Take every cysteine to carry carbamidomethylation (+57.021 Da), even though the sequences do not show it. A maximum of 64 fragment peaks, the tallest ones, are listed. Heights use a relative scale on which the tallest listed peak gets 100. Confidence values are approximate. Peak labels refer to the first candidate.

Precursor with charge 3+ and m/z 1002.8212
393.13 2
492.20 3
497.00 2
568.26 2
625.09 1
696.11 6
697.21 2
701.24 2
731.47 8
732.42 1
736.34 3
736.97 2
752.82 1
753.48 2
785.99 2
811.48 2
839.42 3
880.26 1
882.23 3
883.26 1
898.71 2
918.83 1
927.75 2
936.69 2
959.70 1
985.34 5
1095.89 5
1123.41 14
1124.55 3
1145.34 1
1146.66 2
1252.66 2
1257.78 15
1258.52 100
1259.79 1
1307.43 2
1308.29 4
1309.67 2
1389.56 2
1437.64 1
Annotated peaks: y19++ 1095.89, y22++ +PEV 1258.52, y22+++ 839.42, b3 +DNY 393.13, b4 +V 492.20, b6-NH3 701.24
Sequence: DNYVPEVSALDQEIIEVDPDTKEM(+15.99)LK
ID confidence: 30%
Next best: DNYVPEVSALDQEIIEVDP(+15.99)DTKEMLK - 5%
Positional isomers that this scan does not fully resolve.
Neutral mass: 3005.442 Da

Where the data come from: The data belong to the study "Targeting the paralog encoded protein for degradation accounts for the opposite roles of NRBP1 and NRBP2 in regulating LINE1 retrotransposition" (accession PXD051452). The sample derives from Homo sapiens. Recorded for this sample: strain: MCF-7; material: cells; extract: immunoprecipitate, in-gel trypsin digest. Cleaved with trypsin. MS2 resolution: low (0.5 m/z tolerance).